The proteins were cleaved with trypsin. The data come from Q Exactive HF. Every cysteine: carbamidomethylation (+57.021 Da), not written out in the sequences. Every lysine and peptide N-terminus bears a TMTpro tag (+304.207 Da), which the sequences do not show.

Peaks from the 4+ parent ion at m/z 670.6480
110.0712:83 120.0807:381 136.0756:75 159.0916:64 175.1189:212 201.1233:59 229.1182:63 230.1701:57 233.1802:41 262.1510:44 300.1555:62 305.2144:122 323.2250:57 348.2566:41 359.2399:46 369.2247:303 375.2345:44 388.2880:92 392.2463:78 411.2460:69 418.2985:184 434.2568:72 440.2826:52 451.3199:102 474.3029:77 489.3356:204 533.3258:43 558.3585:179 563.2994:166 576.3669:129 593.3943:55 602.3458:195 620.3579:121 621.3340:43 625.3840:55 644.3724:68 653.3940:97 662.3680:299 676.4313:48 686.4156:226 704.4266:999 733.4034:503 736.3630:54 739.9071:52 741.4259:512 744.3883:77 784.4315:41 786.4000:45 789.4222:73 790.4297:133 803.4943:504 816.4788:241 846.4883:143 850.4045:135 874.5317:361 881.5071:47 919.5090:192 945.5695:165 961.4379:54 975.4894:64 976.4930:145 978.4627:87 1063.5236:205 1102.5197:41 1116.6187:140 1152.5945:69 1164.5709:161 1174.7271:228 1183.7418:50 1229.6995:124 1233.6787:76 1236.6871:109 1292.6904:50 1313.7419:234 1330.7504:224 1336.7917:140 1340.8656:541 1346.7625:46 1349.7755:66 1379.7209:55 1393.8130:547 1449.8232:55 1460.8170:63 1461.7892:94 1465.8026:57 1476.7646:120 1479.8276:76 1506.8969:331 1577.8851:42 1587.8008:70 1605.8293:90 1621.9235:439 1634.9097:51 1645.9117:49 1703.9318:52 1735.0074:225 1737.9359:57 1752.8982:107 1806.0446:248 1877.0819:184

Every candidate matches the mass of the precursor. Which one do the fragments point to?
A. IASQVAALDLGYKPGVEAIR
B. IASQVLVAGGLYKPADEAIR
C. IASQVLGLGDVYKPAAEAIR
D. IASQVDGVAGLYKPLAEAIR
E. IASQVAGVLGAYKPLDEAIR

A = IASQVAALDLGYKPGVEAIR. The b and y ions that match come to 18 for A, 10 for B, 8 for C, 8 for D and 11 for E.

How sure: firm
Assignments: y(1) 175.1189, y(3) 359.2399, y(6) 644.3724, y(7) 741.4259, y(9) 1336.7917, y(10) 1393.8130, y(11) 1506.8969, y(12) 1621.9235, y(13) 1735.0074, y(14) 1806.0446, y(15) 1877.0819, b(1) 418.2985, b(2) 489.3356, b(3) 576.3669, b(4) 704.4266, b(5) 803.4943, b(6) 874.5317, b(7) 945.5695, b(3)-H2O 558.3585, b(4)-H2O 686.4156, a(4) 676.4313, int(LD-CO) 201.1233, int(LD) 229.1182, int(ALD) 300.1555, int(GYK) 653.3940, Imm-Y 136.0756, whole tag 305.2144